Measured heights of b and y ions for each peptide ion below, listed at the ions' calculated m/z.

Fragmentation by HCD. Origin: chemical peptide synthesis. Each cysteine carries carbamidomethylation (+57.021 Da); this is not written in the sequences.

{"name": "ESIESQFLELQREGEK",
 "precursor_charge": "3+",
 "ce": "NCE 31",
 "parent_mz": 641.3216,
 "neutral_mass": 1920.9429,
 "mz_array": [147.113, 217.082, 276.155, 330.166, 333.177, 430.235, 462.219, 494.757, 551.299, 618.321, 624.833, 688.862, 732.378, 746.379, 796.899, 853.441, 859.463, 896.957, 988.506, 1101.590, 1248.658],
 "intensity_array": [9, 12, 1, 5, 8, 4, 3, 11, 15, 9, 36, 19, 100, 13, 78, 17, 17, 9, 23, 15, 11],
 "ann": ["y1", "b2", "y2", "b3", "y3", "y7^2", "y4", "y8^2", "y9^2", "y5", "y10^2", "y11^2", "y12^2", "y6", "y13^2", "y14^2", "y7", "y15^2", "y8", "y9", "y10"]}

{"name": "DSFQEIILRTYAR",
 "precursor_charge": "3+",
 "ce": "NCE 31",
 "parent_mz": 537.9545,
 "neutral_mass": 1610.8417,
 "mz_array": [175.119, 203.066, 333.688, 390.230, 446.772, 478.193, 503.314, 510.267, 567.835, 607.236, 631.864, 705.399, 748.915],
 "intensity_array": [2, 7, 3, 6, 10, 1, 23, 2, 72, 1, 100, 61, 3],
 "ann": ["y1", "b2", "y5^2", "y6^2", "y7^2", "b4", "y8^2", "y4", "y9^2", "b5", "y10^2", "y11^2", "y12^2"]}

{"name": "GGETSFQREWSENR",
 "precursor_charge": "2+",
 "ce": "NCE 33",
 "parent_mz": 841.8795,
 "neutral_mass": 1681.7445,
 "mz_array": [115.050, 175.119, 244.093, 289.162, 345.140, 418.204, 432.173, 488.733, 505.237, 552.763, 579.241, 626.297, 669.813, 691.316, 720.337, 784.858, 813.369, 820.358, 863.401, 992.443, 1178.522, 1265.555, 1394.597, 1508.640],
 "intensity_array": [9, 52, 20, 100, 12, 10, 6, 4, 25, 7, 3, 5, 12, 47, 86, 6, 3, 51, 14, 26, 18, 8, 58, 21],
 "ann": ["b2", "y1", "b3", "y2", "b4", "y3", "b5", "y7^2", "y4", "y8^2", "b6", "y9^2", "y10^2", "y5", "y11^2", "y12^2", "y13^2", "y6", "b8", "b9", "b10", "b11", "b12", "b13"]}

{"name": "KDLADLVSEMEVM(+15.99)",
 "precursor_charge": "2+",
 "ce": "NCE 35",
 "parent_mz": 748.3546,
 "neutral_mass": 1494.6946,
 "mz_array": [166.053, 244.129, 265.122, 357.213, 378.219, 394.164, 421.735, 428.250, 486.256, 525.205, 543.277, 551.776, 616.297, 654.247, 656.361, 741.279, 755.430, 842.462, 971.504, 1102.545, 1231.588, 1330.656],
 "intensity_array": [100, 5, 58, 4, 1, 2, 1, 5, 1, 3, 9, 1, 1, 1, 9, 1, 14, 2, 8, 4, 6, 1],
 "ann": ["y1", "b2", "y2", "b3", "b7^2", "y3", "b8^2", "b4", "b9^2", "y4", "b5", "b10^2", "b11^2", "y5", "b6", "y6", "b7", "b8", "b9", "b10", "b11", "b12"]}

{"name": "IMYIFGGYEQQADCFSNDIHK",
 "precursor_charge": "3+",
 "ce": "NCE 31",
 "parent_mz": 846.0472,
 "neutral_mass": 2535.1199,
 "mz_array": [147.113, 245.132, 284.172, 397.256, 408.195, 512.283, 521.279, 626.326, 713.358, 725.369, 860.426, 906.386, 934.897, 1008.431, 1020.457, 1064.973, 1135.484, 1206.521, 1591.681],
 "intensity_array": [26, 100, 34, 16, 63, 9, 8, 12, 27, 5, 17, 7, 15, 32, 22, 6, 29, 36, 10],
 "ann": ["y1", "b2", "y2", "y3", "b3", "y4", "b4", "y5", "y6", "b6", "y7", "y15^2", "y16^2", "y17^2", "y8", "y18^2", "y9", "y10", "y13"]}

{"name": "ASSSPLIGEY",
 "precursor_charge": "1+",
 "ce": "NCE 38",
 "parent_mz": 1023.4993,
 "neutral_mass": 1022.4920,
 "mz_array": [159.076, 182.081, 246.108, 311.124, 333.140, 368.145, 430.193, 481.229, 543.277, 594.313, 656.361, 691.366],
 "intensity_array": [100, 53, 10, 15, 34, 29, 54, 20, 23, 3, 2, 16],
 "ann": ["b2", "y1", "b3", "y2", "b4", "y3", "b5", "y4", "b6", "y5", "b7", "y6"]}